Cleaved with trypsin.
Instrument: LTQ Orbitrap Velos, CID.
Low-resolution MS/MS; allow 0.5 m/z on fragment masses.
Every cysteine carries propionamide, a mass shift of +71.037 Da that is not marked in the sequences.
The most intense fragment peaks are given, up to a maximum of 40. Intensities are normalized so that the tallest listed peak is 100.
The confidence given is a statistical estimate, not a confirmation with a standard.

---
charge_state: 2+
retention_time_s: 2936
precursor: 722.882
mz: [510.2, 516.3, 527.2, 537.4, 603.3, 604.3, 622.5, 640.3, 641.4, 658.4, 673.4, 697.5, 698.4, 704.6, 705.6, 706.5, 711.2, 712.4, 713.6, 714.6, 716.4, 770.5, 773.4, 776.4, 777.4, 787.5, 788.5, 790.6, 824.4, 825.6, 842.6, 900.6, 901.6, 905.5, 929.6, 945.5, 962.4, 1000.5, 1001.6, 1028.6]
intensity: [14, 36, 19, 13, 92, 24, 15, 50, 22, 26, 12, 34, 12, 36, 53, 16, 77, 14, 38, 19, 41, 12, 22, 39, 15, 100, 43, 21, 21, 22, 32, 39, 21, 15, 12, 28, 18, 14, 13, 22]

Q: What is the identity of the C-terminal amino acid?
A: Arginine, written R.

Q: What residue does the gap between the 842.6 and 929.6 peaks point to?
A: Observed difference: 87.0. Matching residue: serine (S). Residue mass: 87.0.

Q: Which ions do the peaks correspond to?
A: 516.3 is y4, 603.3 is y5 +S, 716.4 is y6 +L, 787.5 is y7 +A, 900.6 is y8 +I, 1028.6 is y9 +Q, 658.4 is b5, 842.6 is b7 +AL, 929.6 is b8 +S, 770.5 is y7-NH3, 527.2 is b4-H2O, 640.3 is b5-H2O, 712.4 is b6-NH3, 824.4 is b7-H2O, 713.6 is p-H2O++, 604.3 is y5 M+1, 641.4 is b5-H2O M+1, 788.5 is y7 M+1, 901.6 is y8 M+1

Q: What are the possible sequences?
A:
* ECLQIALSNINR, 99%

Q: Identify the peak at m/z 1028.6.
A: The signal at m/z 1028.6 corresponds to y9, namely the last 9 residues (QIALSNINR), charge 1+.